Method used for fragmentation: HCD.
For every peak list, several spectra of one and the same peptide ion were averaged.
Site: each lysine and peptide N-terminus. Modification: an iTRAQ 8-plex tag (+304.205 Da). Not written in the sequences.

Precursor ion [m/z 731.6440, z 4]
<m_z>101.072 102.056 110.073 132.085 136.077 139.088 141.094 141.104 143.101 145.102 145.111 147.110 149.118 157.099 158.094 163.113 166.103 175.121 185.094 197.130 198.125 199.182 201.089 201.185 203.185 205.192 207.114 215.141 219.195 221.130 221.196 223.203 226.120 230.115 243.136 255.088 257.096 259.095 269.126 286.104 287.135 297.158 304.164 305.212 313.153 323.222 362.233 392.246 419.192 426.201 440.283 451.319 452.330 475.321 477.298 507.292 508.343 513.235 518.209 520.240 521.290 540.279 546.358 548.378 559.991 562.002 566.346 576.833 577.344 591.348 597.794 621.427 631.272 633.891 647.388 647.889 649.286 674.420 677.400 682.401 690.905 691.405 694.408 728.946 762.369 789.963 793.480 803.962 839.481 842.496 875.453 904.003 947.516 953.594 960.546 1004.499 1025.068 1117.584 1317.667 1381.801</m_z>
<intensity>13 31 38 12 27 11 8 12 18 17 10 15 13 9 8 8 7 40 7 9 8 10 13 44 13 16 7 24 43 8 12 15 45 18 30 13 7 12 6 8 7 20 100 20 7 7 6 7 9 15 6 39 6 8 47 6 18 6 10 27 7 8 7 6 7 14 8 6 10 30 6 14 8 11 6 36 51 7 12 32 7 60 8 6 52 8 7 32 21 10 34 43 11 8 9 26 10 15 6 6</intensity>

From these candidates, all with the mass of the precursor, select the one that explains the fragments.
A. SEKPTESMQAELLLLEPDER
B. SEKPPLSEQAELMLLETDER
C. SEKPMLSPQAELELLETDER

(C)
b and y ions that find a matching peak: 7 for A, 13 for B and 23 for C.

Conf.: 99%
Peak annotations: 304.164 -> y2; 691.405 -> b7^2+; 762.369 -> y6; 649.286 -> y5; 477.298 -> b3^2+; 226.120 -> PQ internal; 904.003 -> b11^2+; 175.121 -> y1; 647.889 -> b6^2+; 875.453 -> y7; 803.962 -> b9^2+; 682.401 -> b7-H2O^2+; 102.056 -> Imm-E; 591.348 -> b5^2+; 243.136 -> EL internal; 520.240 -> y4; 1004.499 -> y8; 215.141 -> EL-CO internal; 839.481 -> b10^2+; 297.158 -> PQA internal; 305.212 -> intact tag; 426.201 -> PQAE internal; 1117.584 -> y9; 101.072 -> Imm-Q; 201.089 -> AE internal; 1025.068 -> b13^2+; 419.192 -> y3; 157.099 -> SP-CO internal; 960.546 -> b12^2+; 198.125 -> PQ-CO internal; 953.594 -> b3; 631.272 -> y5-H2O; 158.094 -> y1-NH3; 521.290 -> b2; 185.094 -> SP internal; 313.153 -> SPQ internal; 287.135 -> y2-NH3; 392.246 -> b1; 1381.801 -> b7; 1317.667 -> y11